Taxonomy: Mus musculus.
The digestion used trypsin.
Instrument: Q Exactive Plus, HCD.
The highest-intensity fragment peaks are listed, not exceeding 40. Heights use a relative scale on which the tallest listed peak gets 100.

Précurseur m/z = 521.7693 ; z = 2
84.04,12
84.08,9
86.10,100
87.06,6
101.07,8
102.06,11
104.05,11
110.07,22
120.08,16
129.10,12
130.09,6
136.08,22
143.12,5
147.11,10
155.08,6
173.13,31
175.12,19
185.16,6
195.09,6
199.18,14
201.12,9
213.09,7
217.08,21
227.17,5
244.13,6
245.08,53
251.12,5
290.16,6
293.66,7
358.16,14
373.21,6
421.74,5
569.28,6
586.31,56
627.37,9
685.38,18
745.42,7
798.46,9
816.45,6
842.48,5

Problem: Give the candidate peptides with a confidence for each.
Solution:
1. DEIVPWQR (very strong, 99%)

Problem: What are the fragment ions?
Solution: 84.04 immonium E-H2O, 86.10 immonium L/I, 101.07 immonium Q, 102.06 immonium E, 175.12 y1, 217.08 a2, 245.08 b2, 293.66 y4++, 358.16 b3, 569.28 y4-NH3, 586.31 y4, 685.38 y5, 798.46 y6

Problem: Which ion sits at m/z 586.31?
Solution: The signal at m/z 586.31 is annotated y4: the last 4 residues (PWQR), charge 1+.

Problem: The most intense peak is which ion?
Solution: The peak at m/z 86.10 is immonium L/I: the immonium ion of leucine or isoleucine.